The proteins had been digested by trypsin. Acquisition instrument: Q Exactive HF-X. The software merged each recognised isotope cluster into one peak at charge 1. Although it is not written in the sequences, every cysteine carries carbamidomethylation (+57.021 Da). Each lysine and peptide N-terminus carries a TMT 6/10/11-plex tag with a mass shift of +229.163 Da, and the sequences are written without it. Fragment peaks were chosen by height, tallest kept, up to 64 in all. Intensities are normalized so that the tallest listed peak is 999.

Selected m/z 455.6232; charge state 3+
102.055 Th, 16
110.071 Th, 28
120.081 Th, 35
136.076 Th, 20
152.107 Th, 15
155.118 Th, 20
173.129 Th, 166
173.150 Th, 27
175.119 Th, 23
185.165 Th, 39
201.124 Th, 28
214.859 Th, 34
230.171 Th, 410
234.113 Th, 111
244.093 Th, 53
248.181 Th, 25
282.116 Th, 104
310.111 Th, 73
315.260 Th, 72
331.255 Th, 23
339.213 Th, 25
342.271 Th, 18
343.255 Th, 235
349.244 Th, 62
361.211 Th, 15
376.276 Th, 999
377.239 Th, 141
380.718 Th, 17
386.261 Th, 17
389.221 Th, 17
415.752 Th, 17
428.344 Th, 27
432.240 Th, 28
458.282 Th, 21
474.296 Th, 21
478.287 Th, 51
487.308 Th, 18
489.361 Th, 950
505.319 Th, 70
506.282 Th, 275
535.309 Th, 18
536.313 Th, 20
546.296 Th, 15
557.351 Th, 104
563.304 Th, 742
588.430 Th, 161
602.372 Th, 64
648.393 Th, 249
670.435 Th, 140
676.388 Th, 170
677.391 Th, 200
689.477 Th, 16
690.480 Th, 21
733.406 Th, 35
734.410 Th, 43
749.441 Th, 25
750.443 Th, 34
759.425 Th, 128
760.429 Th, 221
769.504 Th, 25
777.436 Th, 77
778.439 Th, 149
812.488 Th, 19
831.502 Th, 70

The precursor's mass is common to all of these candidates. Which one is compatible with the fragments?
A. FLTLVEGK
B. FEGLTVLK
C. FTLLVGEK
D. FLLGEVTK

Answer: B, FEGLTVLK. Matched b and y ion counts: 2 for A, 9 for B, 4 for C and 2 for D.

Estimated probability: 99%
Ion assignments:
376.276	y1
489.361	y2
563.304	b3
230.171	intact tag
506.282	b2
648.393	a4
676.388	b4
173.129	int(TV-CO)
588.430	y3
377.239	b1
759.425	b5-H2O
777.436	b5
349.244	a1
478.287	a2
120.081	Imm-F
201.124	int(TV)
749.441	a5
535.309	a3
102.055	Imm-E
689.477	y4